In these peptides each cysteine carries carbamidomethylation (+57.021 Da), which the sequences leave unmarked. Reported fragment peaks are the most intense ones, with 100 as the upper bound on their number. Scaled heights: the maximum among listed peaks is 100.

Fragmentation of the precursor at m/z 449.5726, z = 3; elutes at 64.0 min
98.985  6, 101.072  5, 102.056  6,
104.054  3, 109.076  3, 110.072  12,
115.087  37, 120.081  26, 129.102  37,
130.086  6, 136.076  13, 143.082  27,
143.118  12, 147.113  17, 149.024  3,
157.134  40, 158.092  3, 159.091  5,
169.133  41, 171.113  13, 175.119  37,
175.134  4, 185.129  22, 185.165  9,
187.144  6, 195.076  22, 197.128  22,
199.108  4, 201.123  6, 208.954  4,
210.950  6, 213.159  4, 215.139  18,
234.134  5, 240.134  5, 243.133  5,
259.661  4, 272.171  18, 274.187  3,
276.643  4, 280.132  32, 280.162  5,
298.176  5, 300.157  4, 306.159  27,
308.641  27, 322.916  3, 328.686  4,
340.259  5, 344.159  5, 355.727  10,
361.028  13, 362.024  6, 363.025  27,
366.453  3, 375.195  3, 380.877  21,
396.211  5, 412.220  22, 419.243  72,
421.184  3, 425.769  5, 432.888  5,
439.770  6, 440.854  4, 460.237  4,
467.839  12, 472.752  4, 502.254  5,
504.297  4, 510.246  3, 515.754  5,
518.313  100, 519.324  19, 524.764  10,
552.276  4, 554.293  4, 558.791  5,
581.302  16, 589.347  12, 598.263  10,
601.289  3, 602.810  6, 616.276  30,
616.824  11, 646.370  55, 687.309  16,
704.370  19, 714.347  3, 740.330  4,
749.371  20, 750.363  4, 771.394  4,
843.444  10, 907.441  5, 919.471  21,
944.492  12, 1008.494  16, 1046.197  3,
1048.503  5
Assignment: AAPVTGGM(ox)GAVLMR
Certainty: 99%
Modified residues: oxidation on M8
Calculated mass: 1345.6846 Da
Error: +8.4 ppm
Organism: Homo sapiens
Residues the ladder does not order: none
Assigned peaks:
  104.05 Imm-M
  115.09 a2
  143.08 b2
  158.09 y1-NH3
  175.12 y1
  240.13 b3
  259.66 y4++
  298.18 internal PVT
  306.16 y2
  412.22 internal PVTGG
  419.24 y3
  518.31 y4
  554.29 b7
  589.35 y5
  602.81 y12++
  646.37 y6
  843.44 y9-CH4SO
  907.44 y9
  944.49 y10-CH4SO
  1008.49 y10

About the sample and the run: Taxonomy: Homo sapiens. Recorded for this sample: strain: HEK293T; material: cells. Digestion: trypsin. Fragmentation | HCD.